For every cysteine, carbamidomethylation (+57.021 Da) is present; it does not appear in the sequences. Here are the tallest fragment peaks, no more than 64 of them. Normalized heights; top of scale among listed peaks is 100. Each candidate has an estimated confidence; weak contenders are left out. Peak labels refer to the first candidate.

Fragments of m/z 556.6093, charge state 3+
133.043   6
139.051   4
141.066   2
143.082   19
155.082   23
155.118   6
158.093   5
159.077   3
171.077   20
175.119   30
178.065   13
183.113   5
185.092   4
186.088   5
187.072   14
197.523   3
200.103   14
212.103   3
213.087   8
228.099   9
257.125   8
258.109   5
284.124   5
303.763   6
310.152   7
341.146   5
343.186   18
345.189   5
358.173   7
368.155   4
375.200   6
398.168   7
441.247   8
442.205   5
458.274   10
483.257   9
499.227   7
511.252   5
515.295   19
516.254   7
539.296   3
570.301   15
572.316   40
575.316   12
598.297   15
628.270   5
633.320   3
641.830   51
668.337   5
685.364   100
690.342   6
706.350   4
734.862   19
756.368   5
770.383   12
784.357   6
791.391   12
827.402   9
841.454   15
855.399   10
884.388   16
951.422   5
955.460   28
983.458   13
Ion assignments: 175.119: y1 +R, 458.274: y4 +P[Oxidation]GI, 515.295: y5 +G, 572.316: y6 +G, 685.364: y7 +P[Oxidation], 343.186: y7++, 841.454: y9 +GV, 641.830: y13++, 706.350: y14++ +E, 734.862: y15++ +G, 770.383: y16++ +A, 200.103: b3 +GAA, 257.125: b4 +G, 884.388: b10, 983.458: b11 +V, 158.093: y1-NH3, 441.247: y4-NH3, 668.337: y7-NH3, 633.320: y13-NH3++, 368.155: b5-H2O, 955.460: a11, 143.082: internal AA, 159.077: internal GE-CO, 171.077: internal P[Oxidation]G, 187.072: internal GE, 228.099: internal P[Oxidation]GG, 258.109: internal AGE, 341.146: internal P[Oxidation]GGP[Oxidation], 398.168: internal P[Oxidation]GGP[Oxidation]G, 442.205: internal P[Oxidation]GRD, 499.227: internal P[Oxidation]GRDG, 511.252: internal P[Oxidation]GGP[Oxidation]GI, 598.297: internal P[Oxidation]GRDGV
Shortlist:
- GAAGEP[Oxidation]GRDGVP[Oxidation]GGP[Oxidation]GIR: medium
Precursor neutral mass: 1666.806 Da

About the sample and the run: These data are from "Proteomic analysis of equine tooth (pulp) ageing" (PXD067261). The origin of the sample is Equus caballus. The protease here was trypsin. Instrument for these spectra: Q Exactive HF.